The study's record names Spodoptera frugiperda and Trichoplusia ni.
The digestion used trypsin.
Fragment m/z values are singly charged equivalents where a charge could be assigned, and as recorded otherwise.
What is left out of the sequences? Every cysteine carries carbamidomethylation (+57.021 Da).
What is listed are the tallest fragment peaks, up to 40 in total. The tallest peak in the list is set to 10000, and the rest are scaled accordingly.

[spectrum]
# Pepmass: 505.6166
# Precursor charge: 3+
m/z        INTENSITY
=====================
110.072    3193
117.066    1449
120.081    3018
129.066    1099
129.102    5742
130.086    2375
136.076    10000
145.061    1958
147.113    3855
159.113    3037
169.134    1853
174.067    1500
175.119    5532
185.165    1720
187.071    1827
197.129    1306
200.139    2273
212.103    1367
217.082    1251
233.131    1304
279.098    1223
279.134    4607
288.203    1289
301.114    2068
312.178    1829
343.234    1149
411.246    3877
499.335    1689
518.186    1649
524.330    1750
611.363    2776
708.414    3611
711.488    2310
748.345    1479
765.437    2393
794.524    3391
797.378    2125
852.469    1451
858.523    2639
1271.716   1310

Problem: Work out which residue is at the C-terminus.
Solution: K, that is, lysine.

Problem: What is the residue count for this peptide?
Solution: Length: 14 residues.

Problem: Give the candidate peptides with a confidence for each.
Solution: SGVGENIM[+15.9949]VIRPVK
Chance of being right: 0.99

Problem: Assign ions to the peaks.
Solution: y1-H2O+ (129.10), y1+ (147.11), y7-CH4SO+ (794.52), y7+ (858.52), y1-NH3+ (130.09), y6+ (711.49), b2+ (145.06), y4+ (499.34), a2+ (117.07), y11+ (1271.72), y3+ (343.23)